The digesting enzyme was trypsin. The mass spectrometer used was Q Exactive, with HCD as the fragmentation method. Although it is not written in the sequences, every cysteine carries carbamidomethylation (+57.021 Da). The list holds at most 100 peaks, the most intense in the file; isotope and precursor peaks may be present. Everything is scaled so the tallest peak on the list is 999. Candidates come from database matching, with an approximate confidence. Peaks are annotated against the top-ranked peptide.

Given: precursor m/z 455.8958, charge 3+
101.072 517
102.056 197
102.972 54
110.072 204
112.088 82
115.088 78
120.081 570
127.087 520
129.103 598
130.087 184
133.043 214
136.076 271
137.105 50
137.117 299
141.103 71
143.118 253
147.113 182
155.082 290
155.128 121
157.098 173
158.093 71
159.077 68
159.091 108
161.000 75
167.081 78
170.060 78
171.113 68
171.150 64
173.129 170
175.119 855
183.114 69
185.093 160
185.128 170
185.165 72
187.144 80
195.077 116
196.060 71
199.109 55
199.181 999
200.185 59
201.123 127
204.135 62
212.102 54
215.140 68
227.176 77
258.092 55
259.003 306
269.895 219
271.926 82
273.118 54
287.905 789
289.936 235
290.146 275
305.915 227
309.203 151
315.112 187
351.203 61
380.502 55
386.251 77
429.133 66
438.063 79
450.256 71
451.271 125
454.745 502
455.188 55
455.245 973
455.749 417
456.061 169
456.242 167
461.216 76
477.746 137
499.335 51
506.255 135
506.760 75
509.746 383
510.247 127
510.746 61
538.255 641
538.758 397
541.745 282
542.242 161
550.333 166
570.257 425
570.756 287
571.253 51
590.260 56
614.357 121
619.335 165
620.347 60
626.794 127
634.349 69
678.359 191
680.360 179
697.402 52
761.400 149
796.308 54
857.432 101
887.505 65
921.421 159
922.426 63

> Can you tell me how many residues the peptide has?
Number of residues: 11.

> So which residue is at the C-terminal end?
Residue: arginine (R).

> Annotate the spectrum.
112.088 immonium R-NH3, 133.043 immonium C(cam), 158.093 y(1)-NH3, 175.119 y(1), 199.181 a(2), 200.185 a(2) 13C, 227.176 b(2), 386.251 y(3)-CH4SO, 450.256 y(3), 499.335 y(4)-CH4SO, 509.746 y(8)-CH4SO++, 510.247 y(8)-CH4SO++ 13C, 510.746 y(8)-CH4SO++ 13C2, 538.255 y(9)-CH4SO++, 538.758 y(9)-CH4SO++ 13C, 541.745 y(8)++, 542.242 y(8)++ 13C, 570.257 y(9)++, 570.756 y(9)++ 13C, 571.253 y(9)++ 13C2, 626.794 y(10)++, 678.359 y(5), 761.400 y(6)-CH4SO

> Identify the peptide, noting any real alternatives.
LLGPCM[Oxidation]DIM[Oxidation]KR - very high

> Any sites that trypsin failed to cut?
1, after K10.

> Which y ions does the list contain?
y1, y3, y5, y8, y9 and y10.

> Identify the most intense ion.
m/z 199.181 represents a(2), namely the first 2 residues (LL), charge 1+, minus CO.